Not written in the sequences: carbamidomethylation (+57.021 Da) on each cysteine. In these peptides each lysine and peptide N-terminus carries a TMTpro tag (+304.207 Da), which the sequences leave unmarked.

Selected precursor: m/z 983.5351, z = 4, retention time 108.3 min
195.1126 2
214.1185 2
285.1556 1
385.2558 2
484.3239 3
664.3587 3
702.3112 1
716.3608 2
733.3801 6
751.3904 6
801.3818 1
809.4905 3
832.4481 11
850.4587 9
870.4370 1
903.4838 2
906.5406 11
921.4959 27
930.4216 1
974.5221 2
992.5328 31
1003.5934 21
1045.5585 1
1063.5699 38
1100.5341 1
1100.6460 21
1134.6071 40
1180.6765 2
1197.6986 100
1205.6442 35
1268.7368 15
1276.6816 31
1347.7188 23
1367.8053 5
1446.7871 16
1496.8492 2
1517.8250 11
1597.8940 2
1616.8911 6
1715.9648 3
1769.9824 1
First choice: GSSGASVAAAAAAAVAVVESMVTATEVAPPPPPVEVPIR (prob. 99%)
PTMs: only the fixed ones; Elemental formula: C167[13C]7H289N43[15N]2O55S; Calculated mass: 3930.1097 Da; Matched intensity: 99%; Cleavages seen: 26 of 38; Organism: Rattus norvegicus
Interpreted peaks: 1197.70 -> y11; 1134.61 -> b11; 1063.57 -> b10; 1205.64 -> b12; 992.53 -> b9; 1276.68 -> b13; 921.50 -> b8; 1347.72 -> b14; 1100.65 -> y10; 1003.59 -> y9; 1446.79 -> b15; 1268.74 -> y12; 832.45 -> b7-H2O; 1517.83 -> b16; 906.54 -> y8; 850.46 -> b7; 733.38 -> b6-H2O; 751.39 -> b6; 1616.89 -> b17; 1367.81 -> y13; 1715.96 -> b18; 809.49 -> y7; 664.36 -> b5; 484.32 -> y4; 1597.89 -> y15; 385.26 -> y3; 1496.85 -> y14; 903.48 -> b8-H2O; 214.12 -> internal AAA; 195.11 -> internal PP; 974.52 -> b9-H2O; 1180.68 -> y11-NH3; 285.16 -> internal AAAA; 1045.56 -> b10-H2O; 1769.98 -> y17

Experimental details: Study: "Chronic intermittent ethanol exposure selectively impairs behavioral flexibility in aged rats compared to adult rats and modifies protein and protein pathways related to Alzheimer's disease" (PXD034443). This sample is of Rattus norvegicus origin. Recorded for this sample: material: hippocampus; time: young adult (8 weeks old at start); tmt mix: ethanol gavage and water gavage rats; fraction: 16. Digestion was done with trypsin. The peptides were measured on Q Exactive HF.